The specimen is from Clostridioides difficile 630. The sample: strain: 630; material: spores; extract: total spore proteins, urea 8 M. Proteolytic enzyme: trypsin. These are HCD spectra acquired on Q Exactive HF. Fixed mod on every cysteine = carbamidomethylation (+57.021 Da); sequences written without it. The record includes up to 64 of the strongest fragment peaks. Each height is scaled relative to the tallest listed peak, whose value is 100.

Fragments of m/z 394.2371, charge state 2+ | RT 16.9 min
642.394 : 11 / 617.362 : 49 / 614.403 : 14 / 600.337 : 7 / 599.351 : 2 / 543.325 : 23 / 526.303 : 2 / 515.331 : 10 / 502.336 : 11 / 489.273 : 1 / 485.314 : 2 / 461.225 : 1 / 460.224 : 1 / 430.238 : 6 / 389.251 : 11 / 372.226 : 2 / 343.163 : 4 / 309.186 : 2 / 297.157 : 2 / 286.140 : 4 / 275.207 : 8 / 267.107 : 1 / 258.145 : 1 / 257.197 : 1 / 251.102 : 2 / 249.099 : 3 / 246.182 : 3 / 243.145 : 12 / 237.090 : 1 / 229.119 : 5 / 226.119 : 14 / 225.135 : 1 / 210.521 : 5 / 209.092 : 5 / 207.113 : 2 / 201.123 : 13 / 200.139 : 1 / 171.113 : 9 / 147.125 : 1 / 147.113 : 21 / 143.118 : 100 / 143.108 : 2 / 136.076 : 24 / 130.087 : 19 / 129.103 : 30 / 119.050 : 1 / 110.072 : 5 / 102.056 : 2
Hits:
  GIDINKK: doubtful
  GIDLNKK: doubtful
  GLDINKK: doubtful
The I/L forms fit the peaks equally well.
Observed mass: 786.460 Da
Fragment matches for the leading candidate: 147.11 is y1; 275.21 is y2; 389.25 is y3; 502.34 is y4; 617.36 is y5; 309.19 is y5 2+; 171.11 is b2; 286.14 is b3; 129.10 is y1-H2O; 130.09 is y1-NH3; 257.20 is y2-H2O; 372.23 is y3-NH3; 485.31 is y4-NH3; 599.35 is y5-H2O; 600.34 is y5-NH3; 143.12 is a2; 258.15 is a3; 201.12 is int(ID-CO); 229.12 is int(ID); 243.15 is int(NK); 343.16 is int(DIN)